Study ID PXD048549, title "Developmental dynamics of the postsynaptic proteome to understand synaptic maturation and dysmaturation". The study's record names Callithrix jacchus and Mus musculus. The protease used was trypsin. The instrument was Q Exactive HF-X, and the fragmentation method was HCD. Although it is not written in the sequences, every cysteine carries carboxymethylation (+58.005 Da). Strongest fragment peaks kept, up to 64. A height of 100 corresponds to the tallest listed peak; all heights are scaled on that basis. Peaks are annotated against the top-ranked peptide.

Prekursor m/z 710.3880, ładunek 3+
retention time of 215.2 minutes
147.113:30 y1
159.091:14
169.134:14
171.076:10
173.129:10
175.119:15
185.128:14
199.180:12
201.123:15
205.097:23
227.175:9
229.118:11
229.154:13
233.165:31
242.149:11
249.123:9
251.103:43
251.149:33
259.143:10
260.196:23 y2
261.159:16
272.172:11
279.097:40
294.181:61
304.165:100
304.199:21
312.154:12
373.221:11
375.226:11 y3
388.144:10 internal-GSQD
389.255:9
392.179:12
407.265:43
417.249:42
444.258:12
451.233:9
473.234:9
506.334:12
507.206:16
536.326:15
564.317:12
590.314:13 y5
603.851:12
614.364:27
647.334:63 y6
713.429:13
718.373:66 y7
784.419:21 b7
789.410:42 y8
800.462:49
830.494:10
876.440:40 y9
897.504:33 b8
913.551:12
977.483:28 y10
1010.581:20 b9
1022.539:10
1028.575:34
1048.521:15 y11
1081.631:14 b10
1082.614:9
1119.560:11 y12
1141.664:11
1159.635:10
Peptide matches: {"VKDELQALLAATSAAGSQDIK": "99%"}
Modifications: none; Formula: C91H157N25O33; Mass error: +2.2 ppm; Matched intensity: 31%; Bond coverage: 13 of 20; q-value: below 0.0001; Protein: Alpha-1-syntrophin (SNTA1, U3EU55); Position in protein: 275-295; Organism: Callithrix jacchus; Measured neutral mass: 2128.142 Da; Stretches of unproven order: V1-A7, S17-Q18